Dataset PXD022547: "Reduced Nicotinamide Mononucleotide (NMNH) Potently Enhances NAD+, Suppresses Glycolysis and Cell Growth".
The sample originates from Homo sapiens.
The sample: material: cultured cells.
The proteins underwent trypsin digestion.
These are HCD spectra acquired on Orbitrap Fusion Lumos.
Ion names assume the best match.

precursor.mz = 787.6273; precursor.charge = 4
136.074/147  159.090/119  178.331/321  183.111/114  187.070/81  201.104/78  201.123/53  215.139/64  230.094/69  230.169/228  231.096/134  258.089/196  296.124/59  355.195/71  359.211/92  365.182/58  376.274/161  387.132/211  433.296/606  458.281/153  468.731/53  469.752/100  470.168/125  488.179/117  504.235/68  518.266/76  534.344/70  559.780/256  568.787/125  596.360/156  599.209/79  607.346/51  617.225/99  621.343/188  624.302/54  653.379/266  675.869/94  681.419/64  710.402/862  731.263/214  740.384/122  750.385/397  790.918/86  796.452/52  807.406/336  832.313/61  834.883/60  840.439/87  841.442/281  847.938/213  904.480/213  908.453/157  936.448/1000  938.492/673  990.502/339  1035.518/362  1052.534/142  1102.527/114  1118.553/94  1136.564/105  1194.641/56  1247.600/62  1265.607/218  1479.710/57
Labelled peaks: 376.274 y1 | 433.296 y2 | 596.360 y3 | 653.379 y4 | 710.402 y5 | 841.442 y6 | 938.492 y7 | 469.752 y7++ | 1052.534 y8 | 834.883 y13++ | 359.211 b1 | 458.281 b2 | 621.343 b3 | 750.385 b4 | 807.406 b5 | 936.448 b6 | 1035.518 b7 | 1136.564 b8 | 1265.607 b9 | 1118.553 b8-H2O | 1247.600 b9-H2O | 908.453 a6 | 183.111 VT-H2O internal | 187.070 EG internal | 201.123 VT internal | 215.139 LT internal | 230.094 PC(+57.02)-CO internal | 231.096 TE internal | 258.089 PC(+57.02) internal | 387.132 PC(+57.02)E internal | 488.179 TPC(+57.02)E internal | 617.225 PC(+57.02)ETE internal | 731.263 PC(+57.02)ETEN internal | 136.074 imm(Y) | 230.169 tag ion
Possible peptides:
1. (+229.16)-EVYEGEVTELTPC(+57.02)ETENPMGGYGK(+229.16) - almost certain, 99%
Modified residues: a TMT 6/10/11-plex tag on the N-terminus, carbamidomethylation on C13 and a TMT 6/10/11-plex tag on K24; Elemental formula: C130[13C]8H213N29[15N]2O48S2; Error: -0.9 ppm; From protein: RuvB-like 1 (RUVBL1, Q9Y265); Protein positions: 129-152; Measured neutral mass: 3146.480 Da; Residues the ladder does not order: L10-T11, P12-E16